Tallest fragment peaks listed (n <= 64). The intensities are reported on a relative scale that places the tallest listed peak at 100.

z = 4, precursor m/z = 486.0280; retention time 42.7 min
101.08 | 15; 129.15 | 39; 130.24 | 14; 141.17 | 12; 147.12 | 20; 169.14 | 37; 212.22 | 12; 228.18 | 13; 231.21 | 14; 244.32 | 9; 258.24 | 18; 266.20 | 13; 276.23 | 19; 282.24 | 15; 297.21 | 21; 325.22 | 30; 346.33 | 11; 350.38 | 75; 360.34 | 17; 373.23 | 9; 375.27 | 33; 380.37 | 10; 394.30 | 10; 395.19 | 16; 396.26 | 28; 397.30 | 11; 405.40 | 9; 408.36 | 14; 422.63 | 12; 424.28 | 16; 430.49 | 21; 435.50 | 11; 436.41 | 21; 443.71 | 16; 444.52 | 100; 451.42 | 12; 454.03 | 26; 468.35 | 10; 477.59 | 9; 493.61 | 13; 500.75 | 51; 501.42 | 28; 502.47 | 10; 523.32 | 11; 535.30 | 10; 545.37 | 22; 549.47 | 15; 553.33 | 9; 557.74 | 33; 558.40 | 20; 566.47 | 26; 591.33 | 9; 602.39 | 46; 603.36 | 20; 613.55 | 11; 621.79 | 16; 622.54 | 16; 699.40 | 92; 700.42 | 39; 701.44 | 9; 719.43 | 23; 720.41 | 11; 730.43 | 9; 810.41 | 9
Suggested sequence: KHQ[Deamidated]KPVPALNQPGGIVEK - fairly confident
Modified residues: deamidation on Q3; Chemical formula: C87H145N25O25; Precursor mass error: -0.7 ppm; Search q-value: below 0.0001; Order not fixed by the main ion series: K1-H2, P5-V6, P7-A8, G14-I15
Matched peaks:
| m/z | ion |
|---|---|
| 147.12 | y1 +K |
| 276.23 | y2 +E |
| 375.27 | y3 +V |
| 545.37 | y5 +GI |
| 602.39 | y6 +G |
| 699.40 | y7 +P |
| 350.38 | y7²⁺ |
| 266.20 | b2 +KH |
| 395.19 | b3 +Q[Deamidated] |
| 523.32 | b4 +K |
| 719.43 | b6 +PV |
| 360.34 | b6²⁺ |
| 444.52 | b8²⁺ +PA |
| 500.75 | b9²⁺ +L |
| 557.74 | b10²⁺ +N |
| 621.79 | b11²⁺ +Q |
| 129.15 | y1-H2O |
| 700.42 | y7 M+1 |
| 720.41 | b6 M+1 |

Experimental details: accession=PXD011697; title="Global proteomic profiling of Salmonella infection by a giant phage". Sample details: organism: Salmonella enterica serovar Typhimurium; material: cells; medium: M9CA medium with glucose. Proteins were cut into peptides with trypsin. Source instrument: Orbitrap Fusion Lumos. Expect fragment mass errors of up to 0.5 m/z.